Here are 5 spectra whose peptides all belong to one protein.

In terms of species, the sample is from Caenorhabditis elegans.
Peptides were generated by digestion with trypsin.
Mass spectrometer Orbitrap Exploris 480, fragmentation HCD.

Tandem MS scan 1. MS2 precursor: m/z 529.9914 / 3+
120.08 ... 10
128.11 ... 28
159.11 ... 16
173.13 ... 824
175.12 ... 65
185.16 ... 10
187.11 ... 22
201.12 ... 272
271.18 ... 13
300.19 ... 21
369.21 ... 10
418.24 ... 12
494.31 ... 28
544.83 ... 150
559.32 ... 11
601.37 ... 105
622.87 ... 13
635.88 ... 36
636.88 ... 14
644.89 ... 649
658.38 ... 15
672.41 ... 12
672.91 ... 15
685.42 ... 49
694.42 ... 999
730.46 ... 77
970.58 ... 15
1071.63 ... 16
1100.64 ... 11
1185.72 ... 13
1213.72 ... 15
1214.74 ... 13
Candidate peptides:
1. SIVSLTTRPVVFLR (almost certain)
Fragment matches: imm(F) at 120.08, internal VS-CO at 159.11, a2 at 173.13, y1 at 175.12, internal VS at 187.11, b2 at 201.12, y2-NH3 at 271.18, b3 at 300.19, b4-H2O at 369.21, y3-NH3 at 418.24, y8²⁺ at 494.31, y9²⁺ at 544.83, y10²⁺ at 601.37, y11-H2O²⁺ at 635.88, y11²⁺ at 644.89, y12-H2O²⁺ at 685.42, y12²⁺ at 694.42, y6 at 730.46, y8-NH3 at 970.58, y9-NH3 at 1071.63

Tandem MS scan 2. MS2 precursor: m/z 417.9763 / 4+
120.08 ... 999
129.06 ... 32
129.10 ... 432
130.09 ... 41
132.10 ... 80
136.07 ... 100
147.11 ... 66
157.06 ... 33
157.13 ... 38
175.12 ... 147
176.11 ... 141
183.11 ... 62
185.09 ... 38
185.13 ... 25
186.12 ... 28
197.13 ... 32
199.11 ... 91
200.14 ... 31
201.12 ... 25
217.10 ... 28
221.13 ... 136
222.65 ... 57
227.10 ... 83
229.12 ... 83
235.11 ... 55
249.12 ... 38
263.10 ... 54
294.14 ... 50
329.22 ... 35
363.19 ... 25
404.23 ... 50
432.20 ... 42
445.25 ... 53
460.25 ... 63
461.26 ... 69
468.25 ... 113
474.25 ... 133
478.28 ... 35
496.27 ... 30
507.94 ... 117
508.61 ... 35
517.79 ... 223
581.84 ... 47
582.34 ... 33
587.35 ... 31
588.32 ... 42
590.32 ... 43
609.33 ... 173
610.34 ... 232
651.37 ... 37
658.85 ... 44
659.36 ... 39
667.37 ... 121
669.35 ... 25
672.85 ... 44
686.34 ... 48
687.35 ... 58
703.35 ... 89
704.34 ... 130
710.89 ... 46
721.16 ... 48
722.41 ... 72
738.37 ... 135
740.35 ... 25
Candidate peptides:
1. FTSNGKVQFSEIRR (almost certain)
Fragment matches: imm(F) at 120.08, y1 at 175.12, internal GK at 186.12, internal FS-H2O at 217.10, a2 at 221.13, y3²⁺ at 222.65, internal FS at 235.11, b2 at 249.12, y6²⁺ at 404.23, y11³⁺ at 445.25, y7²⁺ at 468.25, y12³⁺ at 474.25, y13³⁺ at 507.94, y8²⁺ at 517.79, y9²⁺ at 581.84, y10²⁺ at 610.34, y11-NH3²⁺ at 658.85, y11²⁺ at 667.37, y12²⁺ at 710.89

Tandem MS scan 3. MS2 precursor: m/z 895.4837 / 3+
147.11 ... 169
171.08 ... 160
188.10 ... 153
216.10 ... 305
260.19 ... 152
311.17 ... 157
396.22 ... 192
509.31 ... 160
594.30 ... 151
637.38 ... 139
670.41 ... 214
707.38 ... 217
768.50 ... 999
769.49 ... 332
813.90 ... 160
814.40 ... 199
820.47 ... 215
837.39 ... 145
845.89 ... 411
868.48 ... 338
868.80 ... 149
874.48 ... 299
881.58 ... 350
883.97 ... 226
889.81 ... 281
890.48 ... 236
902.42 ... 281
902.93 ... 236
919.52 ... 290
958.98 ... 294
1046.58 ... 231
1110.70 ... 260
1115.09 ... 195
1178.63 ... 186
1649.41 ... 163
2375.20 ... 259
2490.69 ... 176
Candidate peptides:
1. NTIQHILVHM[+15.9949]ENEDILPLGQILK (almost certain)
Fragment matches: y1 at 147.11, a2 at 188.10, b2 at 216.10, y2 at 260.19, b3-H2O at 311.17, internal PLGQ at 396.22, internal PLGQI at 509.31, b5 at 594.30, b6 at 707.38, y7 at 768.50, b7 at 820.47, b14²⁺ at 845.89, y8 at 881.58, p-NH3³⁺ at 889.81, b8 at 919.52, b16²⁺ at 958.98, y20²⁺ at 1178.63

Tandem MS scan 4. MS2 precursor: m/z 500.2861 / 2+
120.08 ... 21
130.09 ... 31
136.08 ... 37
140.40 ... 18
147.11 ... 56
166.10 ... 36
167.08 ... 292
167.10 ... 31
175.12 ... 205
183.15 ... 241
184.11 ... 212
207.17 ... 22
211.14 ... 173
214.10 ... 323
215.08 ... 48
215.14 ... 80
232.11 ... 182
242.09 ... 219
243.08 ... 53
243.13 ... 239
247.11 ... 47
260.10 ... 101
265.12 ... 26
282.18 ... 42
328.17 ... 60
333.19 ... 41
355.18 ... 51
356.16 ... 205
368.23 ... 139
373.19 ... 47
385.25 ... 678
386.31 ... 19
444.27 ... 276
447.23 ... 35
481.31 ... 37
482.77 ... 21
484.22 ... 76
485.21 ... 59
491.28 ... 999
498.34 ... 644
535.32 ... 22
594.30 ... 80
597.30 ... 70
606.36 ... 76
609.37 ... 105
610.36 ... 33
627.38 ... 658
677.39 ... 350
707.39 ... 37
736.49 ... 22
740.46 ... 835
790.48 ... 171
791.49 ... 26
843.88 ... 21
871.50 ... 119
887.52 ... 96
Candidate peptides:
1. QMLELPLR (almost certain)
Fragment matches: y1 at 175.12, internal LP-CO at 183.15, internal LP at 211.14, internal LE-CO at 215.14, a2 at 232.11, b2-H2O at 242.09, b2-NH3 at 243.08, internal LE at 243.13, b2 at 260.10, b3-H2O at 355.18, b3-NH3 at 356.16, y3-NH3 at 368.23, b3 at 373.19, y3 at 385.25, y4-NH3 at 481.31, b4-H2O at 484.22, p-H2O²⁺ at 491.28, y4 at 498.34, b5-H2O at 597.30, y5-H2O at 609.37, y5 at 627.38, y6 at 740.46, y7 at 871.50

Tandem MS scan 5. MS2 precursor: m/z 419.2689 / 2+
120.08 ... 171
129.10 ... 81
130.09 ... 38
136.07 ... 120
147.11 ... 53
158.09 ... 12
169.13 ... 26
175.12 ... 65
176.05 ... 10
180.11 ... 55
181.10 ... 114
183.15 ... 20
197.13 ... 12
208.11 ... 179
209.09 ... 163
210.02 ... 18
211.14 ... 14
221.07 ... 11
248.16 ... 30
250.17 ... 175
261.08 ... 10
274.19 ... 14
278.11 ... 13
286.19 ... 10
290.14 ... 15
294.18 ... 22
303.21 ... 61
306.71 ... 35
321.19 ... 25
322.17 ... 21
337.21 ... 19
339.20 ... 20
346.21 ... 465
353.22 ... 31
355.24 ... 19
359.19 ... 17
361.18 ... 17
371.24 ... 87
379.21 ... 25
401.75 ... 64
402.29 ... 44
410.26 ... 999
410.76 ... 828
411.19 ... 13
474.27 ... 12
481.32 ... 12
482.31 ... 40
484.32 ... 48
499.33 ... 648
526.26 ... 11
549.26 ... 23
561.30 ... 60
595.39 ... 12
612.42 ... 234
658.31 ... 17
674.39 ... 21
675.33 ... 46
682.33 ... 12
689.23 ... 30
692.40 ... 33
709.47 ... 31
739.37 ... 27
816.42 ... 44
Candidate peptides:
1. QPLPVRK (almost certain)
Fragment matches: y1-H2O at 129.10, y1-NH3 at 130.09, y1 at 147.11, internal PV-CO at 169.13, internal PL-CO at 183.15, internal PV at 197.13, b2-H2O at 208.11, b2-NH3 at 209.09, internal PL at 211.14, y4²⁺ at 250.17, y2-NH3 at 286.19, y2 at 303.21, y5²⁺ at 306.71, b3-H2O at 321.19, b3-NH3 at 322.17, b6-H2O²⁺ at 337.21, b3 at 339.20, b6²⁺ at 346.21, y6²⁺ at 355.24, p-H2O²⁺ at 410.26, p-NH3²⁺ at 410.76, y4-H2O at 481.32, y4-NH3 at 482.31, y4 at 499.33, y5-NH3 at 595.39, y5 at 612.42, b6-NH3 at 674.39, y6 at 709.47

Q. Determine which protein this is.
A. Vitellogenin-2 (vit-2, P05690).